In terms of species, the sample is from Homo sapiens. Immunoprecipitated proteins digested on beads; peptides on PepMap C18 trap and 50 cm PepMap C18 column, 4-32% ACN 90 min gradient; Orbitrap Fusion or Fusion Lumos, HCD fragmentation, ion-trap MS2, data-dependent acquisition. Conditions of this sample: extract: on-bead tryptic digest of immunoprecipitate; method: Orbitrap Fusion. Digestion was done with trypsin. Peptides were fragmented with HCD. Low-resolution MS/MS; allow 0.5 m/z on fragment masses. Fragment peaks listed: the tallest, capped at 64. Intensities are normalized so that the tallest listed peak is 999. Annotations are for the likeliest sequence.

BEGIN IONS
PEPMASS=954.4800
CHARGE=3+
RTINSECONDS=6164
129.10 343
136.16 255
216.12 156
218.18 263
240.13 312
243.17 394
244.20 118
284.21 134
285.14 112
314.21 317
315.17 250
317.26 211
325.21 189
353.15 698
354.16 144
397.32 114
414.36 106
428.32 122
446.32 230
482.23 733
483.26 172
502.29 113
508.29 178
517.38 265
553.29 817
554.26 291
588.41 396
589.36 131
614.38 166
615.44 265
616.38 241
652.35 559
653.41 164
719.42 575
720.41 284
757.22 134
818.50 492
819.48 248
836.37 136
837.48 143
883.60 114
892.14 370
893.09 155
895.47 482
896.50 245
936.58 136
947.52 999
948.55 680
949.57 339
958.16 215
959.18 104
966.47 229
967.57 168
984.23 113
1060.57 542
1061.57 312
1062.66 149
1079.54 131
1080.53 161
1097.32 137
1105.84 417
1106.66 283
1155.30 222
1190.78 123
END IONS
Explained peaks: 218.18 is y2, 317.26 is y3, 446.32 is y4, 517.38 is y5, 588.41 is y6, 719.42 is y7, 818.50 is y8, 947.52 is y9, 1060.57 is y10, 892.14 is y16²⁺, 984.23 is y18²⁺, 1105.84 is y20²⁺, 1155.30 is y21²⁺, 1190.78 is y22²⁺, 240.13 is b2, 353.15 is b3, 482.23 is b4, 553.29 is b5, 652.35 is b6, 895.47 is b8, 966.47 is b9, 1079.54 is b10, 837.48 is b15²⁺, 958.16 is b17²⁺, 129.10 is y1-H2O, 428.32 is y4-H2O, 325.21 is a3, 136.16 is immonium Y, 354.16 is b3+i, 483.26 is b4+i, 554.26 is b5+i, 589.36 is y6+i, 653.41 is b6+i, 720.41 is y7+i, 819.48 is y8+i, 896.50 is b8+i, 967.57 is b9+i, 1061.57 is y10+i
Rank 1: [Gln->pyro-Glu]-QQLEAVNEAIKSYESQIEVMAAEVAK (confident, 99%)
Modified residues: cyclisation to pyroglutamate on the N-terminus; Precursor mass error: +0.6 ppm; Intensity explained: 71%; Order not fixed by the main ion series: Q1-Q2, N7-E8, K11-S15, A25-K26